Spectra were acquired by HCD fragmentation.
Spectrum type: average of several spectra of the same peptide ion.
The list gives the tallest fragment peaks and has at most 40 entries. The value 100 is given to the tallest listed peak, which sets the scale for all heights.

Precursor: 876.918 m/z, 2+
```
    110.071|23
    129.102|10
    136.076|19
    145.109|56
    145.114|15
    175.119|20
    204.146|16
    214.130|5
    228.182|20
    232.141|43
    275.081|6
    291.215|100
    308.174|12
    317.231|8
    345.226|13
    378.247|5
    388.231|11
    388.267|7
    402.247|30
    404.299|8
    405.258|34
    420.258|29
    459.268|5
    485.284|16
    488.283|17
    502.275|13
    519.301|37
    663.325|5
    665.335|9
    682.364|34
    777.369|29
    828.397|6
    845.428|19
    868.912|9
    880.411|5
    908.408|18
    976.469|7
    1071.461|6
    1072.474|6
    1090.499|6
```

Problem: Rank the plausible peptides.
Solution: [iTRAQ4plex]-SLGTC[Carbamidomethyl]NMYYNNK[iTRAQ4plex], high

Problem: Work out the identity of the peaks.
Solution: imm. Y = 136.08; intact tag = 145.11; a1 = 204.15; b1 = 232.14; int C[Carbamidomethyl]N = 275.08; y1 = 291.22; a2 = 317.23; b2 = 345.23; y2-NH3 = 388.23; b3 = 402.25; y2 = 405.26; b4-H2O = 485.28; y3-NH3 = 502.28; y3 = 519.30; b5 = 663.33; y4-NH3 = 665.34; y4 = 682.36; b6 = 777.37; y5-NH3 = 828.40; y5 = 845.43; a7 = 880.41; b7 = 908.41; y6 = 976.47